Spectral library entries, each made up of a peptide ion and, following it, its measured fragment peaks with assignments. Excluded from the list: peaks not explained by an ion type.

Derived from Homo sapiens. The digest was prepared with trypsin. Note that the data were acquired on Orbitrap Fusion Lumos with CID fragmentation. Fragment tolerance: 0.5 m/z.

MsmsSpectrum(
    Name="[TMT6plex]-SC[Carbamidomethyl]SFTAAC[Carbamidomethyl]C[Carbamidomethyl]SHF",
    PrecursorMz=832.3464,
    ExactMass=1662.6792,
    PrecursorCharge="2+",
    mass=[303.20, 390.23, 477.62, 550.30, 564.32, 692.30, 693.39, 710.35, 711.43, 749.89, 781.36, 794.41, 812.47, 823.49, 852.42, 865.42, 883.55, 953.54, 954.57, 1086.63, 1100.55, 1114.61, 1187.58, 1246.62, 1274.64, 1333.62, 1343.64, 1347.57, 1361.68],
    intensity=[18, 10, 22, 12, 8, 6, 8, 27, 24, 79, 27, 5, 27, 27, 12, 7, 42, 14, 70, 6, 7, 41, 7, 6, 48, 8, 24, 7, 100],
    ion=["y(2)", "y(3)", "y(8)++", "y(4)", "b(3)", "y(5)-H2O", "b(4)-H2O", "y(5)", "b(4)", "b(11)++", "y(6)", "b(5)-H2O", "b(5)", "prec-H2O++", "y(7)", "b(6)-H2O", "b(6)", "y(8)", "b(7)", "a(8)", "y(9)", "b(8)", "y(10)", "a(9)", "b(9)", "a(10)", "b(10)-H2O", "y(11)", "b(10)"]
)
Estimated confidence: 0.99